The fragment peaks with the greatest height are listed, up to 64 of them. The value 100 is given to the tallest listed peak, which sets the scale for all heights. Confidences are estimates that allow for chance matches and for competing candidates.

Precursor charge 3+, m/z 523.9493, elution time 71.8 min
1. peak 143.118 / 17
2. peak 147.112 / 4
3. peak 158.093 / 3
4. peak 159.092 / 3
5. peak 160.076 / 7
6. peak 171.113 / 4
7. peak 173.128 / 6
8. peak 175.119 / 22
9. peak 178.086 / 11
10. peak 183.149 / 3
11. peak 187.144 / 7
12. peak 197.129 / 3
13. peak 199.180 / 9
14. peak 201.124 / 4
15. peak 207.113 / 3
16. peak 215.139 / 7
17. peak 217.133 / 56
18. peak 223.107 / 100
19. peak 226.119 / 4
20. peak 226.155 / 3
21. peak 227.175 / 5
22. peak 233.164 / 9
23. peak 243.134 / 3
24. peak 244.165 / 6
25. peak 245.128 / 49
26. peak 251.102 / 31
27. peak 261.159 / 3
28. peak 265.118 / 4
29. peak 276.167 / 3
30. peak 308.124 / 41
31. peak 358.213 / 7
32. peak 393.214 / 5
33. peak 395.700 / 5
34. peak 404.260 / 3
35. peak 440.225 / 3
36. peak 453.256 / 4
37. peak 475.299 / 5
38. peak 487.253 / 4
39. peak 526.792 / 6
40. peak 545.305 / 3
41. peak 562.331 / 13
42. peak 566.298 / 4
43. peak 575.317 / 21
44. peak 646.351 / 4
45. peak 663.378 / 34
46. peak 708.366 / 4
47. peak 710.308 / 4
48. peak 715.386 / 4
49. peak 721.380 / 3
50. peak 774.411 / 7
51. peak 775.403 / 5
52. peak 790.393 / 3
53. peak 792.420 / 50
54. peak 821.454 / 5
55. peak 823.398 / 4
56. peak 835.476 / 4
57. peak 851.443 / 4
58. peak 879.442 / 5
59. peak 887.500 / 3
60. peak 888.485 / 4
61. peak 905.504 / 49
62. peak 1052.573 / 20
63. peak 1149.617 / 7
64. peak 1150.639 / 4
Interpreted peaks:
175.12	y1 +R
276.17	y2 +T
404.26	y3 +K
475.30	y4 +A
562.33	y5 +S
663.38	y6 +T
792.42	y7 +E
905.50	y8 +I
453.26	y8^2
1052.57	y9 +F
526.79	y9^2
1149.62	y10 +P
575.32	y10^2
251.10	b2 +SY
308.12	b3 +G
158.09	y1-NH3
545.31	y5-NH3
646.35	y6-NH3
774.41	y7-H2O
887.50	y8-H2O
888.49	y8-NH3
223.11	a2
143.12	int(GI-CO)
171.11	int(GI)
215.14	int(IE-CO)
217.13	int(PF-CO)
233.16	int(FI-CO)
243.13	int(IE)
245.13	int(PF)
261.16	int(FI)
358.21	int(IPF)
487.25	int(PFIE)
Candidate peptides:
  SYGIPFIETSAKTR [very high]
Mods: none
Molecular formula: C71H112N18O22
Bonds covered: 12 of 13

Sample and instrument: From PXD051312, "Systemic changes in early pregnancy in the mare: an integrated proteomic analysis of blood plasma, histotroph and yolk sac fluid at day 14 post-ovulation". Source organism: Equus caballus. Proteins were subjected to digestion with trypsin. The fragmentation method was HCD.